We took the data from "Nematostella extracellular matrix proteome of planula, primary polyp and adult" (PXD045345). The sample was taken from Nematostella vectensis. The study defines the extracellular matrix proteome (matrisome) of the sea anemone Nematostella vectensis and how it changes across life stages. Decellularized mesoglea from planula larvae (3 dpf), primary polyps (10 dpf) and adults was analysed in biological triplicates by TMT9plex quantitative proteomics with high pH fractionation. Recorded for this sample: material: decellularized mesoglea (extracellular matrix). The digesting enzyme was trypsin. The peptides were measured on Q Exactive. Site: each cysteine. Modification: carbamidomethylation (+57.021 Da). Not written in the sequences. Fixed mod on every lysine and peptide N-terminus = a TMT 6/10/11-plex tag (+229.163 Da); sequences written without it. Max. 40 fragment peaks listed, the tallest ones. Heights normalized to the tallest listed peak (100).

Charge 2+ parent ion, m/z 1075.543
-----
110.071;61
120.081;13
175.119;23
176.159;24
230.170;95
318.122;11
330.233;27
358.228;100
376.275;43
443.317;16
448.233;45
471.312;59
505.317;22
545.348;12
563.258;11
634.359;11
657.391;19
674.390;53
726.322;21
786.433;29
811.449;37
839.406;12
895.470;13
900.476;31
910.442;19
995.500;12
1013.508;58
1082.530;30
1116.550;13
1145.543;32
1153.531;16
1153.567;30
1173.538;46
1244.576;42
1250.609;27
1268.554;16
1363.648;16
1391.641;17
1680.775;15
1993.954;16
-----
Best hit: QIWENPEENFEEK (almost certain, 99%)
Mods: only the fixed ones
Formula: C91[13C]8H146N20[15N]2O31
Calculated mass: 2149.0733 Da
Explained intensity: 42%
Bonds covered: 9 of 12
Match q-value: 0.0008
Protein: Peptidase M20 domain-containing protein 2 (NEMVEDRAFT_v1g132910, A7SUT4)
Location: 28-40
Observed mass: 2149.071 Da
Order not fixed by the main ion series: P6-E8, N9-F10
Peaks accounted for: 120.081 (immonium F), 230.170 (intact tag), 330.233 (a1), 358.228 (b1), 376.275 (y1), 443.317 (a2), 471.312 (b2), 505.317 (y2), 634.359 (y3), 657.391 (b3), 786.433 (b4), 895.470 (y5), 900.476 (b5), 1250.609 (y8)